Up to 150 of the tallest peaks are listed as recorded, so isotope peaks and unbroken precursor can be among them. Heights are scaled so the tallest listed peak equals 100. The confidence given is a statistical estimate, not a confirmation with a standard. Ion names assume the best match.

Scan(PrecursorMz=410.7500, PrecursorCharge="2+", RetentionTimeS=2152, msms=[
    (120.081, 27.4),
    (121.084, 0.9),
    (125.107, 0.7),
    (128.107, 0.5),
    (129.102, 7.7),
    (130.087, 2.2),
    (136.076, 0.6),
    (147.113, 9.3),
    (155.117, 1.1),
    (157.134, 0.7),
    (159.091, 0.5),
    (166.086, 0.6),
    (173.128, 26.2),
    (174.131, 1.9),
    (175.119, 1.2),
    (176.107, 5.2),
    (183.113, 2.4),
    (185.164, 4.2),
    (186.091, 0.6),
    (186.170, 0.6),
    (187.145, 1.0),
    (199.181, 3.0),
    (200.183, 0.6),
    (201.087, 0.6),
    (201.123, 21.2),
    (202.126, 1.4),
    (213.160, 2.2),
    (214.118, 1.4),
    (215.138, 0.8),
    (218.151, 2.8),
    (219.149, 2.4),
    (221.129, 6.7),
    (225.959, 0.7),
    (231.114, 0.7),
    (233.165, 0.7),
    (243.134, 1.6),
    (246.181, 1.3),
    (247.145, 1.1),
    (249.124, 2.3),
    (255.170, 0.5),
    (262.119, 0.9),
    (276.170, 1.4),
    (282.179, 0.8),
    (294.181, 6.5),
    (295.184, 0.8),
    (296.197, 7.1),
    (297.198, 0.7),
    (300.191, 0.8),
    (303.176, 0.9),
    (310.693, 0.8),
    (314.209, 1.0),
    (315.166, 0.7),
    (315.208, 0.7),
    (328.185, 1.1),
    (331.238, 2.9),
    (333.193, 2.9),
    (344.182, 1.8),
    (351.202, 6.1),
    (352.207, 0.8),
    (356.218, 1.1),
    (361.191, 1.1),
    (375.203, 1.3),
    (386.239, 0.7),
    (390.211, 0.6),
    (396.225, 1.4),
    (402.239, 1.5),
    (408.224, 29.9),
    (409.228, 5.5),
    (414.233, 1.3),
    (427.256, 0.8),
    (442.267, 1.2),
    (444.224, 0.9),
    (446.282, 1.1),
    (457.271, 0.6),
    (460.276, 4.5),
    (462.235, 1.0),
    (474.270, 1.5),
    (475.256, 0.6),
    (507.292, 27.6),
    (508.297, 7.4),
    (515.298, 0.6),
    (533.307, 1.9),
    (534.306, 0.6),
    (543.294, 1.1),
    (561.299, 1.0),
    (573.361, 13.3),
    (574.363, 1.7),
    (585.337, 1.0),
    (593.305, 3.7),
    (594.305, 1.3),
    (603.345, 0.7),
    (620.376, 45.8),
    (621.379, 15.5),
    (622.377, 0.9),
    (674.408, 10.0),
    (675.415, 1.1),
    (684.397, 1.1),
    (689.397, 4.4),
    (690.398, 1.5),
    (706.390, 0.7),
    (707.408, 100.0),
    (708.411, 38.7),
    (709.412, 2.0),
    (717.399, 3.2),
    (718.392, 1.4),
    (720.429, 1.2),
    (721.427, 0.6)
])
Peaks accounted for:
* 120.081 = imm(F)
* 121.084 = imm(F) M+1
* 129.102 = y1-H2O+
* 130.087 = y1-NH3+
* 147.113 = y1+
* 173.128 = a2+
* 174.131 = a2+ M+1
* 183.113 = b2-H2O+
* 185.164 = internal-LV-CO
* 186.170 = internal-LV-CO M+1
* 201.123 = b2+
* 202.126 = b2+ M+1
* 213.160 = internal-LV
* 214.118 = internal-VGG
* 262.119 = internal-GGF
* 276.170 = y2-H2O+
* 282.179 = internal-SLV-H2O
* 294.181 = y2+
* 295.184 = y2+ M+1
* 296.197 = b3-H2O+
* 297.198 = b3-H2O+ M+1
* 300.191 = internal-SLV
* 310.693 = y6++
* 314.209 = b3+
* 333.193 = y3-H2O+
* 351.202 = y3+
* 352.207 = y3+ M+1
* 390.211 = y4-H2O+
* 402.239 = precursor-NH3++
* 408.224 = y4+
* 409.228 = y4+ M+1
* 507.292 = y5+
* 508.297 = y5+ M+1
* 603.345 = y6-NH3+
* 620.376 = y6+
* 621.379 = y6+ M+1
* 622.377 = y6+ M+2
* 689.397 = y7-H2O+
* 690.398 = y7-H2O+ M+1
* 707.408 = y7+
* 708.411 = y7+ M+1
* 709.412 = y7+ M+2
ID: ISLVGGFK (confidence 99%)
Modifications: none | Elemental formula: C39H65N9O10 | Matched intensity: 79% | Bond coverage: 7 of 7 | Precursor neutral mass: 819.485 Da

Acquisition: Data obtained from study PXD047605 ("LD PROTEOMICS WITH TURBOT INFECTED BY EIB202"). Sample source (organism): Scophthalmus maximus. Conditions of this sample: material: liver lipid droplets; time: 48 hours post-injection; treatment: PBS injection (control). Protease used: trypsin. Mass spectrometer: Q Exactive HF. Fragmentation method: HCD.